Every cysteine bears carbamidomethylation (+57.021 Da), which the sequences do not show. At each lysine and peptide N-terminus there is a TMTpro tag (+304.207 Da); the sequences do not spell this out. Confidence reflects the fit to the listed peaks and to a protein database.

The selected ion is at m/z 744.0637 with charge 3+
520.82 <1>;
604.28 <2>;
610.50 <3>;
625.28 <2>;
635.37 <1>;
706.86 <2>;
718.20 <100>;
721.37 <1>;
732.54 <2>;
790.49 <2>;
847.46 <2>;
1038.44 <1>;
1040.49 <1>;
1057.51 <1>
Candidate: EAVGEGPGTAADHVLAYLR (fairly high, 90%)
Molecular formula: C92[13C]7H157N25[15N]2O31 | Explained intensity: 2% | Backbone bonds with an ion: 2 of 18 | Source protein: Adenylate cyclase (KY5_2720c, A0A291Q860) | Residues: 244-262 | Protein's organism: Streptomyces formicae | Neutral mass: 2229.169 Da | Order not fixed by the main ion series: E1-G6, P7-A10, A11-R19
Peak identities: b6+ at 847.46; y9+ at 1057.51

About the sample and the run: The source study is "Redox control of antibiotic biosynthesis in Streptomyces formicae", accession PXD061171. Sample origin: Streptomyces formicae. Recorded for this sample: material: whole-cell biomass; medium: SFM agar; time: 5 days growth. Enzyme: trypsin. For these measurements the instrument was Orbitrap Eclipse and fragmentation was done by CID. MS2 resolution: low (0.5 m/z tolerance).